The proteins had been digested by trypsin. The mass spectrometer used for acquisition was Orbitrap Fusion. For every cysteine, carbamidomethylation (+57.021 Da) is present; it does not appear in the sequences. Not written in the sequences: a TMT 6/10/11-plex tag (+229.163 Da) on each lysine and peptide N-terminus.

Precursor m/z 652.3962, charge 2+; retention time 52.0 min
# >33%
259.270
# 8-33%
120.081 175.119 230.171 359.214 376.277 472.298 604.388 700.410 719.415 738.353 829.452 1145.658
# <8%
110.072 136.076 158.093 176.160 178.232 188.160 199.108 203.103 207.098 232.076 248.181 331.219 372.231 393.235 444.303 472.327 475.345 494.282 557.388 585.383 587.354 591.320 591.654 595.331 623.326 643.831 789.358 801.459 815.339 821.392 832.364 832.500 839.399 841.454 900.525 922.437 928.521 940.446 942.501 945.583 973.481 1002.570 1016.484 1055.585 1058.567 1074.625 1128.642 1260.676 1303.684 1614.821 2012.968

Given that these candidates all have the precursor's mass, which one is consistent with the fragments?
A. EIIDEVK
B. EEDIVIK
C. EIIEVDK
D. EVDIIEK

Candidate A, EIIDEVK.

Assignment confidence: high
Fragment annotation: 230.171 = cleaved tag; 359.214 = b1; 700.410 = b4; 376.277 = y1; 829.452 = b5; 604.388 = y3; 472.298 = b2; 719.415 = y4; 832.500 = y5; 475.345 = y2; 585.383 = b3; 331.219 = a1; 928.521 = b6; 945.583 = y6; 444.303 = a2; 801.459 = a5; 557.388 = a3; 900.525 = a6